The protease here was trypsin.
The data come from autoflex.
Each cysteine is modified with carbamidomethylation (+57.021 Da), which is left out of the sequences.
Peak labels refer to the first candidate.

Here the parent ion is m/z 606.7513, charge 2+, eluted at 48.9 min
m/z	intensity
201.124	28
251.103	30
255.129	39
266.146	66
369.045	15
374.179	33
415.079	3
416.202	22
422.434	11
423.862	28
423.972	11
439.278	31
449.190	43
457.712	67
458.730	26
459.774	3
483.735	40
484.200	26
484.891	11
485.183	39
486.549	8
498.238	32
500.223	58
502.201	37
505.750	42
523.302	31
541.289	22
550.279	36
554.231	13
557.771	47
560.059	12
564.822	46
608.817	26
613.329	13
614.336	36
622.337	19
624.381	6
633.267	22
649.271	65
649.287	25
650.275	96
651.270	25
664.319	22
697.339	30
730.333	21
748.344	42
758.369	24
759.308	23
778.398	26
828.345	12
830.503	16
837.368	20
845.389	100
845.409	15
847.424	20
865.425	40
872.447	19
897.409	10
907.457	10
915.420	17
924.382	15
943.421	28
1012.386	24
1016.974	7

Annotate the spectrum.
b2 (201.124), y2 (251.103), y8-H3PO4²⁺ (457.712), y4-H2O (484.200), y4-NH3 (485.183), internal VFNH (498.238), internal FNHT (500.223), y4 (502.201), y9-H2O²⁺ (554.231), precursor-H3PO4²⁺ (557.771), b6-H3PO4 (613.329), y5 (649.271), y6-H2O (730.333), y6 (748.344), y7 (845.389), y8 (1012.386)

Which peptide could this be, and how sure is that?
SLS[+79.9663]PVFNHTM - 99%

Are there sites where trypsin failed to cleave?
There are none.

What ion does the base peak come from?
m/z 845.389 corresponds to y7, i.e. the last 7 residues (PVFNHTM), charge 1+.

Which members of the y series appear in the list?
y2, y4, y5, y6, y7 and y8.